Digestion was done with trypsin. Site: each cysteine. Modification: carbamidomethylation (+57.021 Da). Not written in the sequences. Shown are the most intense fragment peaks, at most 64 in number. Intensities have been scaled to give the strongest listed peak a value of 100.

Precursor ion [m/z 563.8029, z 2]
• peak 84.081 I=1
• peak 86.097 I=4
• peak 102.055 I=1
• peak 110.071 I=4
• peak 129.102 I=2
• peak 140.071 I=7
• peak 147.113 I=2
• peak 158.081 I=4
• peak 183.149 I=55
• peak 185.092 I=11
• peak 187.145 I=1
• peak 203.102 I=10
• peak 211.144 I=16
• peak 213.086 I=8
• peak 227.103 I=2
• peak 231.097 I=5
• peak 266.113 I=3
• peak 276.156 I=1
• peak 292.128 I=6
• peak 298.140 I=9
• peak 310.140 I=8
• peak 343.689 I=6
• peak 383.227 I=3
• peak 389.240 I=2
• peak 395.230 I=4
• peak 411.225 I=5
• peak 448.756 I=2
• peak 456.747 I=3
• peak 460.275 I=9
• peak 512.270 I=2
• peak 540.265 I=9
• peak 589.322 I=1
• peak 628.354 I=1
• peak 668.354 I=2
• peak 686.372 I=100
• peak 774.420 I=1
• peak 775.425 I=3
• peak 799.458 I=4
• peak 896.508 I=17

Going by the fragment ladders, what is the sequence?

Precursor m/z = 563.8029, charge = 2+, neutral mass = 1125.591 Da.

y series (read from the C-terminus; start 19.018, water plus a proton):
y1 147.113: +128.095 = K
y2 276.156: +129.043 = E
y3 389.240: +113.084 = L/I
y4 460.275: +71.035 = A
y5 589.322: +129.047 = E
y6 686.372: +97.050 = P
y7 799.458: +113.086 = L/I
y8 896.508: +97.050 = P
Interval from the last y ion to the full peptide (MH+): 230.09 = possibly E + T, or M + V (order not shown)

That gives {230.09}PLPEALEK; these steps do not settle the rest. I and L are not distinguished.

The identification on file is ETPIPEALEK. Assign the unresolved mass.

ET weighs 230.090, for the gap of 230.09.
Peptide mass: 1125.592 Da (calculated).

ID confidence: near certain
Annotated peaks: y1 147.113, y2 276.156, y3 389.240, y4 460.275, y5 589.322, y6 686.372, y6^2 343.689, y7 799.458, y8 896.508, y8^2 448.756, b2 231.097, y1-H2O 129.102, y6-H2O 668.354, b2-H2O 213.086, b3-H2O 310.140, a1 102.055, a2 203.102, internal-PI-CO 183.149, internal-PI 211.144, internal-PE 227.103, internal-PEA 298.140, internal-IPEA 411.225, internal-PEALE 540.265, immonium K-NH3 84.081, immonium L/I 86.097